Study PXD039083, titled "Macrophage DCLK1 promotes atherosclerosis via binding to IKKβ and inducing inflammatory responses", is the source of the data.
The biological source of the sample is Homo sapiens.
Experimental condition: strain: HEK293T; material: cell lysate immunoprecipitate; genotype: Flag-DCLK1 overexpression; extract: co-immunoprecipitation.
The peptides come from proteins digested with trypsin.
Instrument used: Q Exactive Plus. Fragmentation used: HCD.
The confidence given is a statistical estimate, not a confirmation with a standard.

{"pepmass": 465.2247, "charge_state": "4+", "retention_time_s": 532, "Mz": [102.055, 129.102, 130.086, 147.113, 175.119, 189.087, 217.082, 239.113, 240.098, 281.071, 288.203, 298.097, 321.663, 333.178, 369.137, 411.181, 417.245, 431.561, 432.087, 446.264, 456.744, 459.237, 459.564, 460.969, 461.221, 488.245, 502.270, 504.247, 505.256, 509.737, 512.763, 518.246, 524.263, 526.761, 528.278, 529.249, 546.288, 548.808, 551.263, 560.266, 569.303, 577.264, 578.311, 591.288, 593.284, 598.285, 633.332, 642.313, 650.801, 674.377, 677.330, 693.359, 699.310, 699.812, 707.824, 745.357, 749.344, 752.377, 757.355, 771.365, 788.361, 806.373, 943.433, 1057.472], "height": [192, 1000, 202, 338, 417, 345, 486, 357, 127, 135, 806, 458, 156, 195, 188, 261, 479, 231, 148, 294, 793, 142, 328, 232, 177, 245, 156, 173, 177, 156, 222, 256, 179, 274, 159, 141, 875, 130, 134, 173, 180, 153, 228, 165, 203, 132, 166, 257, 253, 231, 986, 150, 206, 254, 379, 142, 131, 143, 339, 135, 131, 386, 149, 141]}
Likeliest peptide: KSEVNDKNHEMEEIR (99%)
PTMs: none; Elemental formula: C75H124N24O29S; Calculated monoisotopic mass: 1856.8687 Da; Precursor error: +0.5 ppm; Intensity explained: 48%; Backbone bonds with an ion: 13 of 14; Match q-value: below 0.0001; Protein match: Structural maintenance of chromosomes protein 1A (SMC1A, Q14683); Taxon: Homo sapiens
Annotation:
* 677.330 = y5
* 546.288 = y4
* 288.203 = y2
* 217.082 = internal SE
* 417.245 = y3
* 175.119 = y1
* 806.373 = y6
* 707.824 = y11^2
* 189.087 = internal SE-CO
* 757.355 = y12^2
* 526.761 = b9^2
* 518.246 = b9-NH3^2
* 699.812 = y11-NH3^2 iso1
* 650.801 = y10^2
* 460.969 = prec-NH3^4
* 699.310 = y11-NH3^2
* 593.284 = y9^2
* 102.055 = immonium E
* 461.221 = prec-NH3^4 iso1
* 591.288 = b10^2
* 528.278 = y4-H2O
* 577.264 = y14^3
* 943.433 = y7
* 1057.472 = y8
* 788.361 = y6-H2O